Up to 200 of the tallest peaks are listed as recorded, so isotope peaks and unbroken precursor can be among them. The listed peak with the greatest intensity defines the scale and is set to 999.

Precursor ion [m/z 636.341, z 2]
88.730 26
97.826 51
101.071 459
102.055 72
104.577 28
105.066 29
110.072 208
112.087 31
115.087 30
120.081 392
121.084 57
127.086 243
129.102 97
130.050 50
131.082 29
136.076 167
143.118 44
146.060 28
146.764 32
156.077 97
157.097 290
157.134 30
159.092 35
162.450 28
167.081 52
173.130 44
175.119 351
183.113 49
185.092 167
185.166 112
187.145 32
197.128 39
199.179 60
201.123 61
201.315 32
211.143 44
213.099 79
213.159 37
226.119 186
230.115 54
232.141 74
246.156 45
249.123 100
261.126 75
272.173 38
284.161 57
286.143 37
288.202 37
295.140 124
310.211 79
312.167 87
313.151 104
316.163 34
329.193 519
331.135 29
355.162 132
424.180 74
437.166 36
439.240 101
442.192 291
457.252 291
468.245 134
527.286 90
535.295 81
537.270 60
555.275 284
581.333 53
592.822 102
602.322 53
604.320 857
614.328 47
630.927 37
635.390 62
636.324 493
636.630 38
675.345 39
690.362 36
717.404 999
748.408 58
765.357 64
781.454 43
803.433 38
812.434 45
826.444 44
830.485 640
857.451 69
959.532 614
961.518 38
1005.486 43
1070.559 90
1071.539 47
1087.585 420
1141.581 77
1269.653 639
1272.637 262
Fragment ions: 175.119 (y1 +R), 232.141 (y2 +G), 329.193 (y3 +P), 457.252 (y4 +Q), 604.320 (y5 +F), 717.404 (y6 +L), 830.485 (y7 +L), 959.532 (y8 +E), 1087.585 (y9 +Q), 592.822 (y10++ +P), 185.092 (b2 +SP), 313.151 (b3 +Q), 442.192 (b4 +E), 555.275 (b5 +L), 312.167 (y3-NH3), 439.240 (y4-H2O), 1070.559 (y9-NH3), 535.295 (y9-H2O++), 167.081 (b2-H2O), 295.140 (b3-H2O), 424.180 (b4-H2O), 537.270 (b5-H2O), 157.097 (a2), 226.119 (int(PQ)), 355.162 (int(PQE)), 468.245 (int(PQEL)), 101.071 (imm(Q)), 102.055 (imm(E)), 112.087 (imm(R-NH3)), 120.081 (imm(F)), 121.084 (imm(F) isotope)
Interpretation: SPQELLFQPGR (99%)
Molecular formula: C57H90N16O17
Calculated monoisotopic mass: 1270.6670 Da
Intensity explained: 63%
Cleavages seen: 10 of 10
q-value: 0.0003
Taxon: Pseudomonas aeruginosa
Order not shown by the fragments: none

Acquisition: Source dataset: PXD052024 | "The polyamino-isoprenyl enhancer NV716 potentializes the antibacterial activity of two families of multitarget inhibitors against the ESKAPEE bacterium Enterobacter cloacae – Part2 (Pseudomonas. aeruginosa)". Taxonomy: Pseudomonas aeruginosa BWHPSA046. Conditions of this sample: strain: PAO1; material: total cell lysate; extract: streptavidin enrichment of desthiobiotin-clicked proteins. Protease: trypsin. What were the spectra measured on? Q Exactive Plus. Charge deconvolution was applied to those fragments whose charge was readable.